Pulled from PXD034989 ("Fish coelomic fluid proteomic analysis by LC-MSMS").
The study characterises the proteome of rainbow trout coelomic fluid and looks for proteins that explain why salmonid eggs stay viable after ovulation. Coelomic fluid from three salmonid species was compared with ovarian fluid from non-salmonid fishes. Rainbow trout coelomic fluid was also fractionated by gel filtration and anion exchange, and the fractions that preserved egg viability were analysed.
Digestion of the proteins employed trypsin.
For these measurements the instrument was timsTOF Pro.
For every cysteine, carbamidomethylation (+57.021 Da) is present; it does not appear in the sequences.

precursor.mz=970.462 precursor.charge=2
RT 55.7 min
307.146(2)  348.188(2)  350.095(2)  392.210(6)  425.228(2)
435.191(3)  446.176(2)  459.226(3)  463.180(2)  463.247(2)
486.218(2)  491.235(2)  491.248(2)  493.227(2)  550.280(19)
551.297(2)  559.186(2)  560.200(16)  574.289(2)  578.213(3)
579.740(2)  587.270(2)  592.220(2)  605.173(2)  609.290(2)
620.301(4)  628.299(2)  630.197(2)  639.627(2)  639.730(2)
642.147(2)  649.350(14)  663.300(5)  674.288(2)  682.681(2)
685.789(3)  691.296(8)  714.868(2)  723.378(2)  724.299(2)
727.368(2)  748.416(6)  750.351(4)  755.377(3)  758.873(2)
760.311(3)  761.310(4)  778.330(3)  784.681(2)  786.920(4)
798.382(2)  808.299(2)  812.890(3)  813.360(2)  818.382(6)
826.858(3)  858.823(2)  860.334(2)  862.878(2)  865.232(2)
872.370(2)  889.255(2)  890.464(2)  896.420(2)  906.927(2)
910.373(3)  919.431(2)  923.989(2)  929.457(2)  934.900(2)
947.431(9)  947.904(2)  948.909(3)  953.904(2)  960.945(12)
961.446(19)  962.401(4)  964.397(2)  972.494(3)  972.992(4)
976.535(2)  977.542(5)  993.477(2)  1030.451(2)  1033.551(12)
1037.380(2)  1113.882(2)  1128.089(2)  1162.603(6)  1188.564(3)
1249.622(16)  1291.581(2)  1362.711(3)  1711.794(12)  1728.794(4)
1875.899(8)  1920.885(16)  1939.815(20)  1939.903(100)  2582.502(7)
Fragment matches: y4 = 392.210, y5 = 463.247, y6 = 550.280, y7 = 649.350, y8 = 748.416, y10 = 976.535, y11 = 1033.551, y12 = 1162.603, y13 = 1249.622, y14 = 1362.711, y15^2 = 755.377, y16^2 = 812.890, y17 = 1711.794, b5 = 578.213, b6 = 691.296, b7 = 778.330, b9 = 964.397, b12 = 1291.581, y15-CH4SO^2 = 723.378, b5-H2O = 560.200, b7-H2O = 760.311, a6 = 663.300, prec-H2O^2 = 961.446
Candidate peptides:
1. EVSDM[Oxidation]LSEGDIVVSASASK - 99%
PTMs: oxidation on M5; Chemical formula: C79H134N20O34S; Explained intensity: 33%; Backbone bonds with an ion: 13 of 18; Source protein: Metalloendopeptidase (LOC113064352, A0A6P6M2D4)